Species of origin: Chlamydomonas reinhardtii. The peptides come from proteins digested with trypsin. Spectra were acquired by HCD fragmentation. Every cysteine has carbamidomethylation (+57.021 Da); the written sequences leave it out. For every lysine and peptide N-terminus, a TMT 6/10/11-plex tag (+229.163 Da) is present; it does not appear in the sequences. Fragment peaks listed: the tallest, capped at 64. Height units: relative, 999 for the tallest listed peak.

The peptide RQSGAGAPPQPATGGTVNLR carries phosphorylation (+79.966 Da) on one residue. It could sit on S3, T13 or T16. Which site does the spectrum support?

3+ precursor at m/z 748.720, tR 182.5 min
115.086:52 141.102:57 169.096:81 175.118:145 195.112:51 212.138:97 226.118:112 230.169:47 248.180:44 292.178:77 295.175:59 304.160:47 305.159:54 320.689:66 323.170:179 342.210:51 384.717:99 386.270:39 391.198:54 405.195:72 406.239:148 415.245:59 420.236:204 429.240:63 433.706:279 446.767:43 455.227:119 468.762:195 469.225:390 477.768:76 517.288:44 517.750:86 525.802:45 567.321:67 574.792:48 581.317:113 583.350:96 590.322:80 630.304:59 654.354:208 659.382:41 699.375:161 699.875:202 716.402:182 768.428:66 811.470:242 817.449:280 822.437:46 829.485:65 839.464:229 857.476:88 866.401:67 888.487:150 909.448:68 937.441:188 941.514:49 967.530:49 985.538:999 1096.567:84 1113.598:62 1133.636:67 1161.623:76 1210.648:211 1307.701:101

The site is S3, that is, RQS[Phospho]GAGAPPQPATGGTVNLR. Putting the modification on S3 matches b(7)++ at 469.225, y(8)+ at 817.449 and y(10)+ at 985.538; putting it on T13 does not. Compatible with b(7)++ at 469.225, y(8)+ at 817.449 and y(10)+ at 985.538: S3. Not compatible: T16.

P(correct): 0.99
Fragment assignments: [(985.54, "y(10)+"), (469.23, "b(7)++"), (817.45, "y(8)+"), (433.71, "b(6)++"), (839.46, "b(7)-H3PO4+"), (1210.65, "y(12)+"), (654.35, "y(13)++"), (420.24, "b(7)-H3PO4++"), (468.76, "b(8)-H3PO4++"), (937.44, "b(7)+"), (716.40, "y(7)+"), (323.17, "internal PPQ"), (699.38, "y(7)-NH3+"), (888.49, "y(9)+"), (175.12, "y(1)+"), (581.32, "b(10)-H3PO4++"), (226.12, "internal PQ"), (1307.70, "y(13)+"), (384.72, "b(6)-H3PO4++"), (583.35, "b(3)-H3PO4+"), (517.75, "b(8)++"), (1096.57, "y(11)-NH3+"), (169.10, "internal AP"), (292.18, "b(3)-H3PO4++"), (1161.62, "b(10)-H3PO4+"), (405.20, "b(5)++"), (909.45, "a(7)+"), (866.40, "b(6)+"), (768.43, "b(6)-H3PO4+"), (320.69, "b(4)-H3PO4++"), (1113.60, "y(11)+"), (630.30, "b(10)++"), (141.10, "internal AP-CO"), (195.11, "internal PP"), (967.53, "y(10)-H2O+"), (230.17, "cleaved tag"), (517.29, "b(9)-H3PO4++"), (659.38, "y(6)+"), (386.27, "b(1)+")]